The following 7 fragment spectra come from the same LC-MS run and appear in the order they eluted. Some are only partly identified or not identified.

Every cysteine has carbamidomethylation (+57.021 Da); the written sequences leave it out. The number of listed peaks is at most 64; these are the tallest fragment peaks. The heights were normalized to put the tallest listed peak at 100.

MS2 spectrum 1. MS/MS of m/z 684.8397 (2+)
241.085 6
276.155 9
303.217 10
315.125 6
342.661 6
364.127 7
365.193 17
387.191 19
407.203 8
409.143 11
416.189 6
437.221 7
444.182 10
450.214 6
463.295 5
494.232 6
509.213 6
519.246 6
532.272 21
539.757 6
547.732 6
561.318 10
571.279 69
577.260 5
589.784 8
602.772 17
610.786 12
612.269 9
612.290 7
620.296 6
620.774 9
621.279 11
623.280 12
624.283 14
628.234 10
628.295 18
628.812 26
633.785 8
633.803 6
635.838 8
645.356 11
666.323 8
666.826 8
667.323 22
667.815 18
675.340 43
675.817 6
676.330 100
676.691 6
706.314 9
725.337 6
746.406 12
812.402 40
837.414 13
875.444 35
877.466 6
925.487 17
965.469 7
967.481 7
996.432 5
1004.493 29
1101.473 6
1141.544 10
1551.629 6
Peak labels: nothing assigned
Ranking: unassigned

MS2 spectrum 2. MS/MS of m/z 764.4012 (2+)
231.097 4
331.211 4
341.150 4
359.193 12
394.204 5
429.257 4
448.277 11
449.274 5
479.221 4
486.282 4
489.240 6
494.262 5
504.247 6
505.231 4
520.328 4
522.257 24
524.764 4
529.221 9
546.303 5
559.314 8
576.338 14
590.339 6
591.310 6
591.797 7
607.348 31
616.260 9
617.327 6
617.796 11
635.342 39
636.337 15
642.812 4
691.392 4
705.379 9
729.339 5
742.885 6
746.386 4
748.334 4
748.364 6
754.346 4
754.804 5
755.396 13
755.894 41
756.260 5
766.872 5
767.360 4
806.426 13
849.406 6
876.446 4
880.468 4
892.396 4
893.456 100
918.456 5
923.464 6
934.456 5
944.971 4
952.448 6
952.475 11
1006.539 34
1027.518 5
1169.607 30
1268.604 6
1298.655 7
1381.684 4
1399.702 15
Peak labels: nothing assigned
Ranking: no confident match

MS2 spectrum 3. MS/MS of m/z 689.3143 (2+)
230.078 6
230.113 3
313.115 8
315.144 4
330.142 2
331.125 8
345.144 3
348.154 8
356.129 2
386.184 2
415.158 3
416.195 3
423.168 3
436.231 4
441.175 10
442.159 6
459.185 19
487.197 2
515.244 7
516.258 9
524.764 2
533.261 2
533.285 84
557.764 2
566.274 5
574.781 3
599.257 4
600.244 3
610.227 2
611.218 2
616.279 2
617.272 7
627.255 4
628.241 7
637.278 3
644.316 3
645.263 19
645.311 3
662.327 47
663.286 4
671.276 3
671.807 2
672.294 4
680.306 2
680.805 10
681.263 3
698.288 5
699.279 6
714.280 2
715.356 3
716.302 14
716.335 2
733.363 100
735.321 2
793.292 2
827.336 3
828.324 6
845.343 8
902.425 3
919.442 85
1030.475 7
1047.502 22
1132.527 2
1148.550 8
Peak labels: nothing assigned
Ranking: unassigned

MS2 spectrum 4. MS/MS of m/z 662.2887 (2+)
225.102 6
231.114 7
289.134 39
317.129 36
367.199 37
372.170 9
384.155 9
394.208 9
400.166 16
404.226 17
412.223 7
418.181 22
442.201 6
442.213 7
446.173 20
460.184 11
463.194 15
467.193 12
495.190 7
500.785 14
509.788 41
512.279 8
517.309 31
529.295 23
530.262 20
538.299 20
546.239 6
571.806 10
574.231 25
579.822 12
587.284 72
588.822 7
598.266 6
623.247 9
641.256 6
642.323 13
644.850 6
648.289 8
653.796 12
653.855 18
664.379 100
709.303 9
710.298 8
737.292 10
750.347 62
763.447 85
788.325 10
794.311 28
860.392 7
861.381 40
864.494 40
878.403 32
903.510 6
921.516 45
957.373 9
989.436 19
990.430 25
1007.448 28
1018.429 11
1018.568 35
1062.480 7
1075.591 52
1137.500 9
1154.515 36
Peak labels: nothing assigned
Ranking: not identified

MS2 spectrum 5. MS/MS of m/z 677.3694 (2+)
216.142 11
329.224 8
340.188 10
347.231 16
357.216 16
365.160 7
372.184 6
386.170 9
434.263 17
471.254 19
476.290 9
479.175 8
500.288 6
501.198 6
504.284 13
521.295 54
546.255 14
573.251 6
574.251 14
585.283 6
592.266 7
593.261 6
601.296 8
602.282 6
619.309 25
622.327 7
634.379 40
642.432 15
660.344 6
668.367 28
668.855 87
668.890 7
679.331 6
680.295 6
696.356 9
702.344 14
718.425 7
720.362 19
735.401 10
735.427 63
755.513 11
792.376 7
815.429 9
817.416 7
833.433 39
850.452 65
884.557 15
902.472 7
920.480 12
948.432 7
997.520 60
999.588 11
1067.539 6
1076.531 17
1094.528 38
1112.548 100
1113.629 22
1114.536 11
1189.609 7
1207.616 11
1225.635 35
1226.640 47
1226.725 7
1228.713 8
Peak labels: nothing assigned
Ranking: unknown

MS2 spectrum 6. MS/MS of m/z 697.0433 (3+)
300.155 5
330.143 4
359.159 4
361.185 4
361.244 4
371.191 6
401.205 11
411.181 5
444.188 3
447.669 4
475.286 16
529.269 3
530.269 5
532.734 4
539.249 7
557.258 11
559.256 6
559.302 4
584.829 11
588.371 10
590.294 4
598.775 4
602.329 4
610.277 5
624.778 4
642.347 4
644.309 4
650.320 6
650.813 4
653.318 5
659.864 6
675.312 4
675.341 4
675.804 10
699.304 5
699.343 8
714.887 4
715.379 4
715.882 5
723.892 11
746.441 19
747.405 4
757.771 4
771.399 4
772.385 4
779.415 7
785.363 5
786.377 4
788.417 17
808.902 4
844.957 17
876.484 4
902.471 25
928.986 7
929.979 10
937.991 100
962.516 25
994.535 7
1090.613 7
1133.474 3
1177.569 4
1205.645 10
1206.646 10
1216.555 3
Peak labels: nothing assigned
Ranking: no peptide assigned

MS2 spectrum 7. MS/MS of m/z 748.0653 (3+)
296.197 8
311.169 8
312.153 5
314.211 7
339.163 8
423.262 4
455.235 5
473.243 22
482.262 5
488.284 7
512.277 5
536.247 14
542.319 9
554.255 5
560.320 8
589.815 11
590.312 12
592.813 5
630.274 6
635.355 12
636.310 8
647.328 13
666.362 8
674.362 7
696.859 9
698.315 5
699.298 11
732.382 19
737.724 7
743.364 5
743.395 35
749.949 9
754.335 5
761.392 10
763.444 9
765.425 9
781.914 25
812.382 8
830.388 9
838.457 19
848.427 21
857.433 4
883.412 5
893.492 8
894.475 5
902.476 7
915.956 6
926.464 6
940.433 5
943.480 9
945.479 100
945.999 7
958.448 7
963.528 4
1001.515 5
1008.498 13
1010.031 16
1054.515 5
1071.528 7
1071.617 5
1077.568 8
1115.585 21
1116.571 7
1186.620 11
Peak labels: nothing assigned
Ranking: unassigned

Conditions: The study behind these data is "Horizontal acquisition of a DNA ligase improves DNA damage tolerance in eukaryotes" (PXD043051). Biological source: Adineta vaga. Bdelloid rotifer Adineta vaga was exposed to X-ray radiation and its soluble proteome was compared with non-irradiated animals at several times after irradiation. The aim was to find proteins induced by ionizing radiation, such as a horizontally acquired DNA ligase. Experimental condition: material: whole animal soluble protein extract. Digestion of the proteins employed trypsin. MS used: timsTOF Pro.